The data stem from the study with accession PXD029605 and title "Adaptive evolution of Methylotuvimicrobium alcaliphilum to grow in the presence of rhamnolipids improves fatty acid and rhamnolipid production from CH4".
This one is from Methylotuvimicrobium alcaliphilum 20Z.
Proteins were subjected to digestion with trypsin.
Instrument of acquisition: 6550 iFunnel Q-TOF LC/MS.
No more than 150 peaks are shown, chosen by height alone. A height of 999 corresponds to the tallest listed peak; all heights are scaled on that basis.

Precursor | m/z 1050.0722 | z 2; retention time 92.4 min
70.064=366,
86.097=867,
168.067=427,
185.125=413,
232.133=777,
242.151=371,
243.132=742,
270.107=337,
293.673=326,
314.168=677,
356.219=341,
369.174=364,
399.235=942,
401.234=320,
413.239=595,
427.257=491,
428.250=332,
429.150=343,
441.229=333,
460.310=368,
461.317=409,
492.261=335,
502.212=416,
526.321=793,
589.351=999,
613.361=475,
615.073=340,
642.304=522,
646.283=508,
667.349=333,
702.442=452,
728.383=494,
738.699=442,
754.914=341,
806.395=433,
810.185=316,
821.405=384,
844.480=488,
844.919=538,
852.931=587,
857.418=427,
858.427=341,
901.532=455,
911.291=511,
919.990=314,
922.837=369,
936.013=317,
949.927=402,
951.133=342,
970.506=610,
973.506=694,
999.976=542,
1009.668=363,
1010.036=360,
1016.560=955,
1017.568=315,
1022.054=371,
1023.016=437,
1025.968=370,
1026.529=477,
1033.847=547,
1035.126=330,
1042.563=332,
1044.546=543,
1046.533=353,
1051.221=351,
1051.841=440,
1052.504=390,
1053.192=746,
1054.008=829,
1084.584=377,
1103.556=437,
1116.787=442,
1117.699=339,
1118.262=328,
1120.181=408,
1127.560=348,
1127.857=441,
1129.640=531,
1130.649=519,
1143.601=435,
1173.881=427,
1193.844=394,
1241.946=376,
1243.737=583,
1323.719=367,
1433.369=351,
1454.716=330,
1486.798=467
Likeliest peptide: LEIAVSDEILDQAIETIVK
Confidence: almost certain
Modifications: none; Theoretical neutral mass: 2098.1409 Da; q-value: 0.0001; From protein: Nitrogen regulatory protein P-II 2 (glnK, G4T2R7); Location: 61-79; Protein's organism: Methylotuvimicrobium alcaliphilum; Order not shown by the fragments: L1-E2, Q12-A13, T16-K19
Assigned peaks: {"86.097": "imm L/I", "243.132": "b2", "314.168": "int EIA", "356.219": "b3", "413.239": "int EIAV", "427.257": "b4", "460.310": "y4", "526.321": "b5", "589.351": "y5", "613.361": "b6", "702.442": "y6", "728.383": "b7", "857.418": "b8", "858.427": "b8 isotope", "901.532": "y8", "919.990": "y17-H2O²⁺", "970.506": "b9", "1016.560": "y9", "1017.568": "y9 isotope", "1129.640": "y10", "1130.649": "y10 isotope", "1486.798": "y13"}